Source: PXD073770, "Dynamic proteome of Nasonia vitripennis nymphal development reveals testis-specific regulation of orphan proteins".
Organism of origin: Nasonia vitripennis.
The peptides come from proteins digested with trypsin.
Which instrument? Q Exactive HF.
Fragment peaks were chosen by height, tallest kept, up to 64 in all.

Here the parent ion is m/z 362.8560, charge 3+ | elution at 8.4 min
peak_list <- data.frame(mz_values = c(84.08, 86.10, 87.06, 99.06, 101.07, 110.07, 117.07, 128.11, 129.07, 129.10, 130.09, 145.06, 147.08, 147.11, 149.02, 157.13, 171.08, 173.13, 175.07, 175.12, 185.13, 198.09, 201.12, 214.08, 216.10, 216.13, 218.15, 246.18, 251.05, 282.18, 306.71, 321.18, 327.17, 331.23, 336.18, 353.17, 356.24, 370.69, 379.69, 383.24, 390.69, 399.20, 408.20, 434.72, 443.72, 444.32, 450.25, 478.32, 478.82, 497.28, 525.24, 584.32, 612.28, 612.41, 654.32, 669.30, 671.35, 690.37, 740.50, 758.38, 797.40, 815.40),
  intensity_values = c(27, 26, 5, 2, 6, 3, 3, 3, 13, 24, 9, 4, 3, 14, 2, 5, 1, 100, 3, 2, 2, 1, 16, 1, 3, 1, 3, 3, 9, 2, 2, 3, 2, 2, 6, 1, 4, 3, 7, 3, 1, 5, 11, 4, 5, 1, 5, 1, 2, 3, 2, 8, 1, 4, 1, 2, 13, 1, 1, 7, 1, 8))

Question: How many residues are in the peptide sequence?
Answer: The peptide is 11 residues long.

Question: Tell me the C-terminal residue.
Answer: That is lysine (K).

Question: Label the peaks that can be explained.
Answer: {"173.13": "a2", "84.08": "immonium K-NH3", "86.10": "immonium L/I", "129.10": "y1-H2O", "201.12": "b2", "147.11": "y1", "129.07": "int AG", "671.35": "y6", "408.20": "y8^2+", "130.09": "y1-NH3", "815.40": "y8", "584.32": "y5", "758.38": "y7", "379.69": "y7^2+", "101.07": "int AG-CO", "336.18": "y6^2+", "157.13": "int LA-CO", "443.72": "y9^2+", "87.06": "immonium N", "399.20": "y8-H2O^2+", "145.06": "int GS", "434.72": "y9-H2O^2+", "246.18": "y2", "370.69": "y7-H2O^2+", "117.07": "int GS-CO", "497.28": "y4", "216.10": "int AGS", "110.07": "immonium H", "383.24": "y3", "147.08": "int SS-CO", "175.07": "int SS", "185.13": "int LA", "327.17": "y6-H2O^2+", "797.40": "y8-H2O", "198.09": "int AGS-H2O", "654.32": "y6-NH3"}

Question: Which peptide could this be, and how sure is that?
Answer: SLAGSSSNHVK
Probability: 99%

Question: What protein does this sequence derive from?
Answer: Fructose-bisphosphate aldolase (100118253, A0A7M7Q3V4), residues 352 to 362.

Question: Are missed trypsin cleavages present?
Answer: No missed sites.

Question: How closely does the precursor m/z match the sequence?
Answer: Theory gives m/z 362.8561; the error is then -0.3 ppm.

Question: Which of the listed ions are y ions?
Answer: y1, y2, y3, y4, y5, y6, y7, y8 and y9.